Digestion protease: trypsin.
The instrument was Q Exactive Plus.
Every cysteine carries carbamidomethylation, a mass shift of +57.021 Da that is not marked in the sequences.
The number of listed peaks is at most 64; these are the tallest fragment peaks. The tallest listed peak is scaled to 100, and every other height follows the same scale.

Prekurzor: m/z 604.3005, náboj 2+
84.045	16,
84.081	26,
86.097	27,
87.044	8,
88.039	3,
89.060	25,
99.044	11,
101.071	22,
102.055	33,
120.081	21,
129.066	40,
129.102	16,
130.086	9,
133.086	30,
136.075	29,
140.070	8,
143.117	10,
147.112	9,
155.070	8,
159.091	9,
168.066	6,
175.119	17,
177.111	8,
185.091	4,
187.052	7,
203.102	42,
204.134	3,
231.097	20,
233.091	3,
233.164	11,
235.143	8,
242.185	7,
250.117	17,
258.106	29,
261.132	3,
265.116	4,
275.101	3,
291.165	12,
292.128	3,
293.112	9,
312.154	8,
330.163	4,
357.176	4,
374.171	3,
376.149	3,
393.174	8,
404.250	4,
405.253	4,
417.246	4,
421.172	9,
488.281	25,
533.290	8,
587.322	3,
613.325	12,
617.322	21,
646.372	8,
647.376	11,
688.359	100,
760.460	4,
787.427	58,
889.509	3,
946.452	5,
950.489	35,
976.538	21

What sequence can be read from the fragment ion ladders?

From precursor m/z 604.3005 and charge 2+, the neutral mass comes to 1206.586 Da.

For the y series, read from the C-terminus and start from water plus a proton (19.018):
y1 175.119: +156.101 = R
y3 417.246: +242.127 = possibly E + L/I, or K + N (order not shown)
y4 488.281: +71.035 = A
y5 617.322: +129.041 = E
y6 688.359: +71.037 = A
y7 787.427: +99.068 = V
y8 950.489: +163.062 = Y
Spacing between the final y ion and MH+: 257.10 = possibly A + W, or E + Q (order not shown)

Start at 1.007 (a proton) and follow the b series from the N-terminus:
b 129.066: +128.059 = possibly Q, or A + G (order not shown)
b 258.106: +129.040 = E
b 421.172: +163.066 = Y

Reading, N- to C-terminus: [128.059]EYVAEA[242.127]R (unresolved stretches are given as masses).

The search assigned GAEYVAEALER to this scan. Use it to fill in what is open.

128.059: GA, 128.059 by calculation
242.127: LE, 242.127 by calculation
Calculated mass 1206.588 Da; observed 1206.586 Da.

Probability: 99%
Identified fragments: 84.045 [imm. E-18], 86.097 [imm. L/I], 101.071 [a2], 102.055 [imm. E], 129.066 [b2], 136.075 [imm. Y], 175.119 [y1], 258.106 [b3], 265.116 [internal EY-28], 275.101 [internal EY-18], 293.112 [internal EY], 393.174 [a4], 417.246 [y3], 421.172 [b4], 488.281 [y4], 617.322 [y5], 688.359 [y6], 787.427 [y7], 950.489 [y8]